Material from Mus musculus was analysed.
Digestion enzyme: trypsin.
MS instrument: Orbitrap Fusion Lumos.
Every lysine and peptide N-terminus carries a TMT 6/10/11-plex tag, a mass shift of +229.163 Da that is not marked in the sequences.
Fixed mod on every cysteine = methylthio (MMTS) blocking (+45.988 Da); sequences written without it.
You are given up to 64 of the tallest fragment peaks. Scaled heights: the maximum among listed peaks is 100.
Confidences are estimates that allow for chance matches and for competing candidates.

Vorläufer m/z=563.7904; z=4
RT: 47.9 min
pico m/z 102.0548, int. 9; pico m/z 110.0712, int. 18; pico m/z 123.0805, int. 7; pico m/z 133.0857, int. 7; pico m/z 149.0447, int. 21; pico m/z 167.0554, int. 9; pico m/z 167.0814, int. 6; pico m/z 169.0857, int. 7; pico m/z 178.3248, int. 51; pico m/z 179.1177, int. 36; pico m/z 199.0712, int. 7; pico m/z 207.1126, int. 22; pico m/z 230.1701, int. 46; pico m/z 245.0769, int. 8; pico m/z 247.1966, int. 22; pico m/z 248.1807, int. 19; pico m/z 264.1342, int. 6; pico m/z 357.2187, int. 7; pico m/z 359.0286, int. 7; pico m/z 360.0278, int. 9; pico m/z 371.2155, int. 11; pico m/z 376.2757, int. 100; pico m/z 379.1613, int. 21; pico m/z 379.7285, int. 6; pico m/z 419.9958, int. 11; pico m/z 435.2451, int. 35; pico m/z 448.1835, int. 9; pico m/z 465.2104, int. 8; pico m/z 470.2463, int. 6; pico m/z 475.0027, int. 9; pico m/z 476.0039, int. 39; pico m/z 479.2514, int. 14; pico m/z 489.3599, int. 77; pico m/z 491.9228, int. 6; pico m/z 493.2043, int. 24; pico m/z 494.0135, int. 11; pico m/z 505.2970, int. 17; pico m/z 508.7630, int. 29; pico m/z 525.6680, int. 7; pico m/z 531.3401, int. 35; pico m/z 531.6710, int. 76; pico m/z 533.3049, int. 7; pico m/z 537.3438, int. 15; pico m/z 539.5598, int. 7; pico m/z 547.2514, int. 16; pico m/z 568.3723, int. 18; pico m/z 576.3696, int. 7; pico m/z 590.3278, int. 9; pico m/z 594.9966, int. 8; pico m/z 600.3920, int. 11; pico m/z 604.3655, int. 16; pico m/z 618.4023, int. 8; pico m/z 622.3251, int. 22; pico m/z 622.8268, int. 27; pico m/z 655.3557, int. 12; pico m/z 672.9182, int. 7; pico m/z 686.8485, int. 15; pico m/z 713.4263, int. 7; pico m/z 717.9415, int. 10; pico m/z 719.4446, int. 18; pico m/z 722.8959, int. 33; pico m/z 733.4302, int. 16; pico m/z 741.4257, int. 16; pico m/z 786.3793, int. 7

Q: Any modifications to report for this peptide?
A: Yes. Reportable: oxidation on M6 and oxidation on M10.

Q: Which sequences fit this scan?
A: FQVHQM(+15.99)LNEM(+15.99)DELK
Probability correct: 0.99

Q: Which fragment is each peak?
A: E immonium = 102.0548, H immonium = 110.0712, intact tag = 230.1701, b4^2 = 371.2155, y1 = 376.2757, b5^2 = 435.2451, y2 = 489.3599, b2 = 505.2970, b6^2 = 508.7630, a3 = 576.3696, y3-H2O = 600.3920, b3 = 604.3655, y3 = 618.4023, b8^2 = 622.3251, b8^2 isotope = 622.8268, b9^2 = 686.8485, a4 = 713.4263, y4 = 733.4302, b4 = 741.4257

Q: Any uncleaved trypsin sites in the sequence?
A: There are none.